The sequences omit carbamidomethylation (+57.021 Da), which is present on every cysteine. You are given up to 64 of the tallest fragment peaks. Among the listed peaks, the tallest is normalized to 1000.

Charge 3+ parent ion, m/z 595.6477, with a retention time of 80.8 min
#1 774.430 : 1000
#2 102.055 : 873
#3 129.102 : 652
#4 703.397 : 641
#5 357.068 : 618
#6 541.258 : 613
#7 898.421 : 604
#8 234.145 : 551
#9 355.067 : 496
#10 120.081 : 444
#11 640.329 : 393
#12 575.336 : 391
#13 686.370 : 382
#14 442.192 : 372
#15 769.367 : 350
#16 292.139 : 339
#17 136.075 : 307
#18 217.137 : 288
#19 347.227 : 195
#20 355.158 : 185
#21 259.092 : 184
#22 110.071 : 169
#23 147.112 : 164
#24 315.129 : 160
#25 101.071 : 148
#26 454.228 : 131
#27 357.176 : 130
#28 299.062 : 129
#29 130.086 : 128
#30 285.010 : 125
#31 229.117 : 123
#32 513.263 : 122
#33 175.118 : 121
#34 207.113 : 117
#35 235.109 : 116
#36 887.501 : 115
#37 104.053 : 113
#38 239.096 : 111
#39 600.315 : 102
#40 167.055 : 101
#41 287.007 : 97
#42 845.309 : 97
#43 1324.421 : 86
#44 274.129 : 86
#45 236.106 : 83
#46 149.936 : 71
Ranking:
  SPQEVVEELAQDILSK, near certain
PTMs: none
Chemical formula: C77H129N19O29
Calculated mass: 1783.9204 Da
Mass error: +0.5 ppm
Matched intensity: 66%
Source protein: Dynein axonemal heavy chain 3 (DNAH3, Q8TD57)
Species: Homo sapiens
Neutral mass: 1783.921 Da
Ions assigned:
147.11 y1
234.15 y2
347.23 y3
575.34 y5
703.40 y6
774.43 y7
442.19 b4
541.26 b5
640.33 b6
769.37 b7
898.42 b8
129.10 y1-H2O
130.09 y1-NH3
686.37 y6-NH3
513.26 a5
229.12 int(EV)
259.09 int(EE)
315.13 int(AQD)
355.16 int(PQE)
357.18 int(QEV)
454.23 int(PQEV)
101.07 imm Q
102.06 imm E

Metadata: Source organism: Homo sapiens. Sample conditions: material: ejaculated spermatozoa. The protein sample was treated with trypsin for digestion. Fragmentation = HCD.